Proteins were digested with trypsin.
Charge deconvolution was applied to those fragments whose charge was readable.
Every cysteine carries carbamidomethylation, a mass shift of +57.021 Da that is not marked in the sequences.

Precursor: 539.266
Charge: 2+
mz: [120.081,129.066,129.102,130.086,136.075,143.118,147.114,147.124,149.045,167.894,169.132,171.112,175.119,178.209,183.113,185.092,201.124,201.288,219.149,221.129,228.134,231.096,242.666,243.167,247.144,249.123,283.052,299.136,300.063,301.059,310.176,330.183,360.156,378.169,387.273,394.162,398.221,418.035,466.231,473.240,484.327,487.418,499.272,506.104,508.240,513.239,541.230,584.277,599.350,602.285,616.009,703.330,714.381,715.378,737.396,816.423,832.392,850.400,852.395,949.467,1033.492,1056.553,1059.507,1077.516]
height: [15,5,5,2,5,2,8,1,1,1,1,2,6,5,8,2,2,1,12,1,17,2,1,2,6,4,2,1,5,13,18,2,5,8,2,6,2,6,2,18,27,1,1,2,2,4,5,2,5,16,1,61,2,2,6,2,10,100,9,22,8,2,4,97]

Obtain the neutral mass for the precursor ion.
With 1.00728 as the proton mass, (m/z − 1.00728) × 2 = 1076.517 Da.

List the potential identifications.
GAVFTEYYK
Certainty: 99%

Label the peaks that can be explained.
imm F (120.08), b2 (129.07), y1-H2O (129.10), y1-NH3 (130.09), imm Y (136.08), int AV-CO (143.12), y1 (147.11), int AV (171.11), int VF-CO (219.15), int FT-CO (221.13), b3 (228.13), int TE (231.10), int VF (247.14), int FT (249.12), y2 (310.18), int FTE-H2O (360.16), int FTE (378.17), int TEY (394.16), y7-H2O^2+ (466.23), y3 (473.24), int FTEY (541.23), y4-H2O (584.28), y4 (602.29), y5 (703.33), y6-H2O (832.39), y6 (850.40), y7 (949.47)

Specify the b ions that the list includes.
b2 and b3.